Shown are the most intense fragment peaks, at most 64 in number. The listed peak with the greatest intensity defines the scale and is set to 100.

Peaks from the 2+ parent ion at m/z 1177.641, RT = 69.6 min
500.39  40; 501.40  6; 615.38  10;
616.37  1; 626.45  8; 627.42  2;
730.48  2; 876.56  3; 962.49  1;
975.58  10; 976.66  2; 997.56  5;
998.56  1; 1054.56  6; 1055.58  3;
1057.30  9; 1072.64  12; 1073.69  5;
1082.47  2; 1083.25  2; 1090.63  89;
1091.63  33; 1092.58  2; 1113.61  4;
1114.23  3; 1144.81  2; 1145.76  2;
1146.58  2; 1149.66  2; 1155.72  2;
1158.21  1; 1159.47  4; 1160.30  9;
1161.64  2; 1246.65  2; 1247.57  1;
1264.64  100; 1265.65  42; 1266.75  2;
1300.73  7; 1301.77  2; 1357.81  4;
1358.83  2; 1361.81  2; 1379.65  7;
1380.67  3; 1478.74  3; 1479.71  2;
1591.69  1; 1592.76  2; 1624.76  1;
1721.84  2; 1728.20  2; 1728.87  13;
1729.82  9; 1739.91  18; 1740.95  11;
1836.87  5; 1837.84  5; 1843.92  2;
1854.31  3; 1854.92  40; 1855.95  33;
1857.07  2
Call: KLGLVDHLVDPLGPGIDDPEVR 0.99
Modified residues: none; Calculated mass: 2353.2642 Da; Share of listed intensity explained: 90%; Bonds covered: 10 of 21; Precursor neutral mass: 2353.267 Da; Residues whose order the peaks leave open: G3-D6, H7-L8, P11-L12, P14-D17, P19-R22
Peak identities: 500.39 = y4; 501.40 = y4 13C; 615.38 = y5; 616.37 = y5 13C; 626.45 = b6; 627.42 = b6 13C; 876.56 = b8; 975.58 = b9; 976.66 = b9 13C; 997.56 = y9; 998.56 = y9 13C; 1054.56 = y10; 1055.58 = y10 13C; 1057.30 = y20(2+); 1072.64 = b10-H2O; 1090.63 = b10; 1091.63 = b10 13C; 1113.61 = y21(2+); 1246.65 = y12-H2O; 1264.64 = y12; 1265.65 = y12 13C; 1300.73 = b12; 1301.77 = b12 13C; 1357.81 = b13; 1358.83 = b13 13C; 1379.65 = y13; 1380.67 = y13 13C; 1478.74 = y14; 1479.71 = y14 13C; 1721.84 = b17-H2O; 1728.87 = y16; 1729.82 = y16 13C; 1739.91 = b17; 1740.95 = b17 13C; 1836.87 = b18-H2O; 1837.84 = b18-H2O 13C; 1854.92 = b18; 1855.95 = b18 13C

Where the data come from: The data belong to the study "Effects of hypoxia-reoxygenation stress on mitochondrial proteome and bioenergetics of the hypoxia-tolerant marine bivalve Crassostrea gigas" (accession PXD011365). Taxonomy: Magallana gigas. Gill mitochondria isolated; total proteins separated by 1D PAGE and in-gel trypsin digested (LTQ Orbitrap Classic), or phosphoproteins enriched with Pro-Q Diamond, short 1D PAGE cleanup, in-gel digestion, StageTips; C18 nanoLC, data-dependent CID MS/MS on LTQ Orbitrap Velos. Peptides were produced with trypsin as the protease. For these spectra the fragmentation method was CID. Fragment m/z values are accurate only to about 0.5.